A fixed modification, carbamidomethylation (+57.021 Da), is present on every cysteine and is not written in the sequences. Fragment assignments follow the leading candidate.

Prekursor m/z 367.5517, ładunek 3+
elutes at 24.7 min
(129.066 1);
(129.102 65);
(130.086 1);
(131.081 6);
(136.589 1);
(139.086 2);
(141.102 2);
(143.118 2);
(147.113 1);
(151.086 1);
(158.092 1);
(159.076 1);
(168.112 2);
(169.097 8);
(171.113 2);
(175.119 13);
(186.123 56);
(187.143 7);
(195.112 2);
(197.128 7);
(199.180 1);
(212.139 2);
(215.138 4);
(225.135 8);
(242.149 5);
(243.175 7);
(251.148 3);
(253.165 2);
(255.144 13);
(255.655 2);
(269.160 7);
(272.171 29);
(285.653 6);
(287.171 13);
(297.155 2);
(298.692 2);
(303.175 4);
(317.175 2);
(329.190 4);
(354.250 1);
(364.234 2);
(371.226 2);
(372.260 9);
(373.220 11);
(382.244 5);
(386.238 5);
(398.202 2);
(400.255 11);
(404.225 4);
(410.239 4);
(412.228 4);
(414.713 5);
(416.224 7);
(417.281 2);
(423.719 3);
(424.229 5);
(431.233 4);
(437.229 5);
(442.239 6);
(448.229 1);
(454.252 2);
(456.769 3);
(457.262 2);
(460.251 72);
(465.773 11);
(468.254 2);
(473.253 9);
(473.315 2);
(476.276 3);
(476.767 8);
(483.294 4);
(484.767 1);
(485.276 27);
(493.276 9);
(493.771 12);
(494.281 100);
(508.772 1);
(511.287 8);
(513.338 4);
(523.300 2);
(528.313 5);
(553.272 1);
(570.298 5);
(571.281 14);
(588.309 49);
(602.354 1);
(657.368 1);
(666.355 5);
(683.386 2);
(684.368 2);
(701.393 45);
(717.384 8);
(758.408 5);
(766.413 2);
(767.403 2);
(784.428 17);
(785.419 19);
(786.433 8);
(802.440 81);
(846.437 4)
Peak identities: 175.119 y1 +R | 272.171 y2 +P | 136.589 y2++ | 373.220 y3 +T | 460.251 y4 +S | 588.309 y5 +Q | 701.393 y6 +L | 802.440 y7 +T | 465.773 y8++ +K | 171.113 b1 +[Acetyl]-K | 400.255 b3 +KT | 513.338 b4 +L | 158.092 y1-NH3 | 255.144 y2-NH3 | 442.239 y4-H2O | 570.298 y5-H2O | 571.281 y5-NH3 | 285.653 y5-H2O++ | 683.386 y6-H2O | 684.368 y6-NH3 | 784.428 y7-H2O | 785.419 y7-NH3 | 456.769 y8-H2O++ | 457.262 y8-NH3++ | 141.102 b2-H2O++ | 382.244 b3-H2O | 143.118 a1 | 372.260 a3 | 187.143 internal TL-CO | 197.128 internal TL-H2O | 215.138 internal TL | 242.149 internal LQ
First choice: [Acetyl]-KKTLQSTPR
Posterior probability: 0.99
Molecular formula: C47H85N15O15; Calculated monoisotopic mass: 1099.6350 Da; Protein's organism: Homo sapiens; Neutral mass: 1099.633 Da; Stretches of unproven order: none

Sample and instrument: Derived from Homo sapiens. Fragment ions were generated by HCD.